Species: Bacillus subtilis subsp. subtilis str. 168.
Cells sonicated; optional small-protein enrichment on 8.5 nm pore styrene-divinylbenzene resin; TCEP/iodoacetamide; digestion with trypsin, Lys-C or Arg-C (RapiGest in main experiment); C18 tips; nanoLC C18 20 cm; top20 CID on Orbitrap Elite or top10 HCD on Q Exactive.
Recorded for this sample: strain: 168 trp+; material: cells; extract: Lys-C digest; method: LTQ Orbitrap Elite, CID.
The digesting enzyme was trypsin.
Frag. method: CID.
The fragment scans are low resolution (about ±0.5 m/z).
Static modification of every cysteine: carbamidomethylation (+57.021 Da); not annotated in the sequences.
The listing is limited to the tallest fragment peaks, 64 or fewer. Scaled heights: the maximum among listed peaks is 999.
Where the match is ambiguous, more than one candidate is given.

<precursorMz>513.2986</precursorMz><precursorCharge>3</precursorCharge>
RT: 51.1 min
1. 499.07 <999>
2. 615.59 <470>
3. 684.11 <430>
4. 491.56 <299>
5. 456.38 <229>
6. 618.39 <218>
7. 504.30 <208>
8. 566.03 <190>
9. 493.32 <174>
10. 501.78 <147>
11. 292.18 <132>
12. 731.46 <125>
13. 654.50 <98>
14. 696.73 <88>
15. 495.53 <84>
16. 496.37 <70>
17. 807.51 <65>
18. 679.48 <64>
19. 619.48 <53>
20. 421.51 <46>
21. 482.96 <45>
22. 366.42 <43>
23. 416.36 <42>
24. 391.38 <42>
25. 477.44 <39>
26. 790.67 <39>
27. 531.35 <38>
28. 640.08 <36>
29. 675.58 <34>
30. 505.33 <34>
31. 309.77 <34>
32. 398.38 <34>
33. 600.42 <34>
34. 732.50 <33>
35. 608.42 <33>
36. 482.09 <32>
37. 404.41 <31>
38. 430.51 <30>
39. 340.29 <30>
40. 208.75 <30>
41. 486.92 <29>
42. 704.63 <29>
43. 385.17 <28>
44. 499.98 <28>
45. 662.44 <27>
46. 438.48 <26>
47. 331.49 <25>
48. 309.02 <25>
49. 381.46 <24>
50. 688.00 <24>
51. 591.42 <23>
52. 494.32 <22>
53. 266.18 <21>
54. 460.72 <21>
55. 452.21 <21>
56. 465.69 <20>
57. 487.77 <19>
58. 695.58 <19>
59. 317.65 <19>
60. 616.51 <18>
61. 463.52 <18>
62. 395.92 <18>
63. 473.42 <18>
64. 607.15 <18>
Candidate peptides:
1. (carb)-KHVSIAQLSDRLK | favoured
2. K(carb)HVSIAQLSDRLK | outside chance
Protein match: Aspartate aminotransferase (aspB, P53001)
Observed mass: 1536.874 Da
Peak identities (best match): 292.18 -> b2-NH3, 340.29 -> b6++, 366.42 -> y6++, 398.38 -> y3-H2O, 416.36 -> y3, 456.38 -> y12+++, 495.53 -> b9-H2O++, 504.30 -> b9++, 531.35 -> y4, 566.03 -> y10++, 591.42 -> b5-NH3, 600.42 -> y5-H2O, 608.42 -> b5, 615.59 -> y11++, 618.39 -> y5, 619.48 -> y5 13C, 679.48 -> b6, 684.11 -> y12++, 696.73 -> b12++, 731.46 -> y6, 732.50 -> y6 13C, 807.51 -> b7